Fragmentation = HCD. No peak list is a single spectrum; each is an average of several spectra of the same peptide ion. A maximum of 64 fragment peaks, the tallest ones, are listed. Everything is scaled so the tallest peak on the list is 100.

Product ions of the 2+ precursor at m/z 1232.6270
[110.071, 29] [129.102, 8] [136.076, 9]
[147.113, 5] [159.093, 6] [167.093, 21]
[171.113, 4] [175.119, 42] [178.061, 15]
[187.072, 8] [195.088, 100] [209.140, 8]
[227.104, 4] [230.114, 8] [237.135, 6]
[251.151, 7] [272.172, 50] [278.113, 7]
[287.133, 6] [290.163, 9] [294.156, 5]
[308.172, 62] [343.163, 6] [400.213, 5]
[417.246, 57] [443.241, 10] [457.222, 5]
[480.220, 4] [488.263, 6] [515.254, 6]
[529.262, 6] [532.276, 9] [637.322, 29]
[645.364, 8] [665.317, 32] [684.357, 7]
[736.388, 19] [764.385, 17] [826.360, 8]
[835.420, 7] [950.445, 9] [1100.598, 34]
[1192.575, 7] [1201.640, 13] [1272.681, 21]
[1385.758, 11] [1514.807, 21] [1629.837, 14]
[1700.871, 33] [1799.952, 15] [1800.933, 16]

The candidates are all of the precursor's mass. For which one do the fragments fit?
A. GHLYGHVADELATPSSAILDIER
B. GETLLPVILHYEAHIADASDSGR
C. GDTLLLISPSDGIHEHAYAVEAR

A, that is, GHLYGHVADELATPSSAILDIER.

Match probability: 0.99
Identified fragments: 195.09 b(2), 308.17 b(3), 417.25 y(3), 175.12 y(1), 1100.60 y(10), 1700.87 y(16), 665.32 b(6), 637.32 a(6), 110.07 H immonium, 1272.68 y(12), 1514.81 y(14), 167.09 a(2), 736.39 a(7), 764.39 b(7), 1800.93 y(17) isotope, 1799.95 y(17), 1629.84 y(15), 1201.64 y(11), 1385.76 y(13), 950.45 b(9), 136.08 Y immonium, 532.28 y(4), 290.16 b(3)-H2O, 645.36 y(5), 209.14 internal HV-CO, 187.07 internal AD, 1192.58 b(11), 251.15 internal HL, 835.42 b(8), 237.14 internal HV, 287.13 y(2)-NH3, 343.16 internal PSSA, 294.16 internal GHV, 457.22 internal YGHV, 171.11 internal VA